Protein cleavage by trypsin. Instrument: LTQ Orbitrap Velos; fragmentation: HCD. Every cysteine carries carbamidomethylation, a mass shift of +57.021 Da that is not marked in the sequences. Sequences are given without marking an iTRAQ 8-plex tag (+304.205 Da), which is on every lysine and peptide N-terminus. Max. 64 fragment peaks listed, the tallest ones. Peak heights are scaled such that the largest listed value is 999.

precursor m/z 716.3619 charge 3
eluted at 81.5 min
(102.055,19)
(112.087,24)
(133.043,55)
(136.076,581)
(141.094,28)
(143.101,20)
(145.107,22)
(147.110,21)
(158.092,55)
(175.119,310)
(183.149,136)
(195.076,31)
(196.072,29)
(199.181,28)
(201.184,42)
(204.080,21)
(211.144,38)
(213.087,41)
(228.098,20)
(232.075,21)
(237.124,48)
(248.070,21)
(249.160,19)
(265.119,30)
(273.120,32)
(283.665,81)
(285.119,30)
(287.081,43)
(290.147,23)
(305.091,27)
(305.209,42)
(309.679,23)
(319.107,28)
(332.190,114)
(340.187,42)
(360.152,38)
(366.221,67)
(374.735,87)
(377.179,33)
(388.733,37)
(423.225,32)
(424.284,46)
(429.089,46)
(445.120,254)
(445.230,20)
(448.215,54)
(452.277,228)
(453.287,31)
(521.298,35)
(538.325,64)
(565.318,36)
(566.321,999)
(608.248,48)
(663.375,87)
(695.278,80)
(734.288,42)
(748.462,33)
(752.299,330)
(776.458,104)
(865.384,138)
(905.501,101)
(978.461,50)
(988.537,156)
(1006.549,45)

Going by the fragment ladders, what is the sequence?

The neutral mass is 2146.064 Da for the 3+ precursor at m/z 716.3619.

With water plus a proton (19.018) as the starting point, the y ladder from the C-terminus reads:
y1 175.119: +156.101 = R
y2 290.147: +115.028 = D
y3 377.179: +87.032 = S
y4 448.215: +71.036 = A
y5 608.248: +160.033 = C(+57.02)
y6 695.278: +87.030 = S
y7 752.299: +57.021 = G
y8 865.384: +113.085 = L/I
y9 978.461: +113.077 = L/I
Subtracting the last y ion from MH+: 1168.61 = a gap, left open

b series (read from the N-terminus; start 1.007, a proton):
b1 452.277: +451.270 = F with the terminal +304.21
b2 566.321: +114.044 = N
b3 663.375: +97.054 = P
b4 776.458: +113.083 = L/I
b5 905.501: +129.043 = E
b6 1006.549: +101.048 = T

Across the two ladders, b 1006.549 to the complement of y 978.461: 163.07 = Y

The peptide comes out as FNPIETYLLGSCASDR, calculated mass 2146.067 Da. The ladders do not distinguish L from I.

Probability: 99%
Marked peaks: 102.055 imm(E); 112.087 imm(R-NH3); 133.043 imm(C(cam)); 136.076 imm(Y); 158.092 y1-NH3; 175.119 y1; 183.149 int(PI-CO); 204.080 int(CA-CO); 211.144 int(PI); 232.075 int(CA); 237.124 int(TY-CO); 248.070 int(SC); 265.119 int(TY); 273.120 y2-NH3; 287.081 int(GSC-H2O); 290.147 y2; 305.091 int(GSC); 305.209 tag ion; 319.107 int(SCA); 340.187 int(PIE); 360.152 y3-NH3; 377.179 y3; 424.284 a1; 448.215 y4; 452.277 b1; 453.287 b1 isotope; 538.325 a2; 566.321 b2; 608.248 y5; 663.375 b3; 695.278 y6; 734.288 y7-H2O; 748.462 a4; 752.299 y7; 776.458 b4; 865.384 y8; 905.501 b5; 978.461 y9; 988.537 b6-H2O; 1006.549 b6